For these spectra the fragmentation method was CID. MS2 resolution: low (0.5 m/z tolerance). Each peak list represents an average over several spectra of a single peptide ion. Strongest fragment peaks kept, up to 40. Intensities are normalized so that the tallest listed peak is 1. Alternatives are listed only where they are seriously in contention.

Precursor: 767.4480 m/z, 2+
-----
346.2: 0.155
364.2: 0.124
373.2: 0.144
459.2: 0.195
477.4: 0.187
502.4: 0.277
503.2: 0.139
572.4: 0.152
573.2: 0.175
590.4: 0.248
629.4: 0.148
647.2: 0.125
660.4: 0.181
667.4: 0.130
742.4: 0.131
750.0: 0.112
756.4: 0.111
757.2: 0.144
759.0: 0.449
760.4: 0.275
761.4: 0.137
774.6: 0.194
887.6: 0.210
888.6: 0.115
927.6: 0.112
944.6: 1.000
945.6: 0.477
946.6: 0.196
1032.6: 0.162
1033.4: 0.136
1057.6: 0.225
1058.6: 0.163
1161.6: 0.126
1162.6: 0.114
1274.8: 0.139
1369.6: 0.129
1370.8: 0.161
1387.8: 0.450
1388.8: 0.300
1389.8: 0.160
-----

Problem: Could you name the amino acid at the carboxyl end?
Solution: K = lysine.

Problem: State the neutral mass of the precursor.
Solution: With 1.00728 as the proton mass, (m/z − 1.00728) × 2 = 1532.881 Da.

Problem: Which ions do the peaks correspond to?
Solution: 373.2 is y3 +LLK; 502.4 is y4 +E; 573.2 is y5 +A; 660.4 is y6 +S; 774.6 is y7 +N; 887.6 is y8 +L; 944.6 is y9 +G; 1057.6 is y10 +L; 667.4 is y12(2+) +YL; 364.2 is b3 +ISY; 477.4 is b4 +L; 590.4 is b5 +L; 647.2 is b6 +G; 760.4 is b7 +L; 1032.6 is b10 +NSA; 1161.6 is b11 +E; 1274.8 is b12 +L; 1387.8 is b13 +L; 756.4 is y7-H2O; 927.6 is y9-NH3; 346.2 is b3-H2O; 459.2 is b4-H2O; 572.4 is b5-H2O; 629.4 is b6-H2O; 742.4 is b7-H2O; 1370.8 is b13-NH3; 761.4 is b7 13C; 888.6 is y8 13C; 945.6 is y9 13C; 1058.6 is y10 13C; 1162.6 is b11 13C; 1388.8 is b13 13C

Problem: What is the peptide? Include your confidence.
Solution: ISYLLGLNSAELLK (confidence 99%)